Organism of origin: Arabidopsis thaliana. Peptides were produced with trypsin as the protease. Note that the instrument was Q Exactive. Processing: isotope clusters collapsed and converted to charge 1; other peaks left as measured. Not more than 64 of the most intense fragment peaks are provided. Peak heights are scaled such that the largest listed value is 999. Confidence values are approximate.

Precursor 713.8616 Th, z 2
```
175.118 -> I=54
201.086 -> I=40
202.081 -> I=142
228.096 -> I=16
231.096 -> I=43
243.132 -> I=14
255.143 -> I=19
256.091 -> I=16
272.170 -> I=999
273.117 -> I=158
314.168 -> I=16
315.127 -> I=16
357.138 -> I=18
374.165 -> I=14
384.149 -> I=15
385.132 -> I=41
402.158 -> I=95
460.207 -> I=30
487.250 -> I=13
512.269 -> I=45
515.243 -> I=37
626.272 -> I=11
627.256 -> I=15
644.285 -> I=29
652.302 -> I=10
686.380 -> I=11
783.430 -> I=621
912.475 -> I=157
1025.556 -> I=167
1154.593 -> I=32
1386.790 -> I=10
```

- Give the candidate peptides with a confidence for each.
  SNAELEPSVLDPR (prob. 99%)

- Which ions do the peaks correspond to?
  y1	175.118
internal AE	201.086
b2	202.081
internal EL	243.132
y2-NH3	255.143
b3-NH3	256.091
y2	272.170
b3	273.117
internal AEL	314.168
internal NAE	315.127
a4	374.165
b4-H2O	384.149
b4-NH3	385.132
b4	402.158
a5	487.250
internal PSVLD	512.269
b5	515.243
b6-H2O	626.272
b6-NH3	627.256
b6	644.285
y6	686.380
y7	783.430
y8	912.475
y9	1025.556
y10	1154.593

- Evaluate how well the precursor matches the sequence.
  The computed m/z is 713.8623; the error is therefore -0.9 ppm.

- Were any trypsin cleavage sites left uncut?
  No missed cleavages.